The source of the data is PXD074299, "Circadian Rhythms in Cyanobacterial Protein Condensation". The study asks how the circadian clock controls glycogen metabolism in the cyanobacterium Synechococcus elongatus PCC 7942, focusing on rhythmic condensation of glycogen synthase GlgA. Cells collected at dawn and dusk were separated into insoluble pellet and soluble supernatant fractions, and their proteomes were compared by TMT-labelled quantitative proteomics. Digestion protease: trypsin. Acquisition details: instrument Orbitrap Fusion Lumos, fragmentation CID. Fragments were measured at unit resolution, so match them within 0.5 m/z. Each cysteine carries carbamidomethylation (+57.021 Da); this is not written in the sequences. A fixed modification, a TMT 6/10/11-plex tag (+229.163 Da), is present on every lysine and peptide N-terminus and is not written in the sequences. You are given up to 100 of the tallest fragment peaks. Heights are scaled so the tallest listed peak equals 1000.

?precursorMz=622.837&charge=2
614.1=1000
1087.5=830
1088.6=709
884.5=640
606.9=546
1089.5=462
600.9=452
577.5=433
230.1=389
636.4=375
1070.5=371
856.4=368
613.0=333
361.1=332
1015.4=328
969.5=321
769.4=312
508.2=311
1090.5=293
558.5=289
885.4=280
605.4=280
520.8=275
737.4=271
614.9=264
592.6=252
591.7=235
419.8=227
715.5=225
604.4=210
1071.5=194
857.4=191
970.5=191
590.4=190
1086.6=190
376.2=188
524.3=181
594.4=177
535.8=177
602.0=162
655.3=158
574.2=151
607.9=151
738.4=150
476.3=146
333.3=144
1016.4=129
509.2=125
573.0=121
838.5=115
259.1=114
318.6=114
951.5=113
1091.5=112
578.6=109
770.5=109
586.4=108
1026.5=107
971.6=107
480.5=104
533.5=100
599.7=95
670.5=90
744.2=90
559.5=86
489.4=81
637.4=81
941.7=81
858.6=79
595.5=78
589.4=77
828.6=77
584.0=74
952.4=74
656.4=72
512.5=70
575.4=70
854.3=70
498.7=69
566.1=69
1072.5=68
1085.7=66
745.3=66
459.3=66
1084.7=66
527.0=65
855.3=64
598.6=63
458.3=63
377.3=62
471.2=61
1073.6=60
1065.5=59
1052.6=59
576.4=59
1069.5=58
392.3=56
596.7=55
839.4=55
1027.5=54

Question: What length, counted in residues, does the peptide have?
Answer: 8 amino acid residues.

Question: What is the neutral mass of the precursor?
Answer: Using (m/z − 1.00728) × 2, the mass is 1243.659 Da.

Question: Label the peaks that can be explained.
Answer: precursor-H2O++ = 614.1; y_7 = 884.5; b_7 = 1070.5; b_5 = 856.4; b_1 = 361.1; b_6 = 969.5; b_4 = 769.4; b_2 = 508.2; y_7 iso1 = 885.4; y_6 = 737.4; b_7 iso1 = 1071.5; b_5 iso1 = 857.4; b_6 iso1 = 970.5; y_5 = 590.4; b_3 = 655.3; y_6 iso1 = 738.4; y_4 = 476.3; a_1 = 333.3; b_2 iso1 = 509.2; y_2-NH3 = 259.1; b_6-H2O = 951.5; b_4 iso1 = 770.5; b_3 iso1 = 656.4; y_4-NH3 = 459.3; y_4-H2O = 458.3; b_7-H2O = 1052.6

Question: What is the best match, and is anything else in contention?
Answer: MFFNSLTR (99%)

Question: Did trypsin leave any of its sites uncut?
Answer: None were missed.

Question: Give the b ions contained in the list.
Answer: b1, b2, b3, b4, b5, b6 and b7.

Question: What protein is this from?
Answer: heme oxygenase (biliverdin-producing) (Synpcc7942_1858, Q9Z3G6), residues 217 to 224.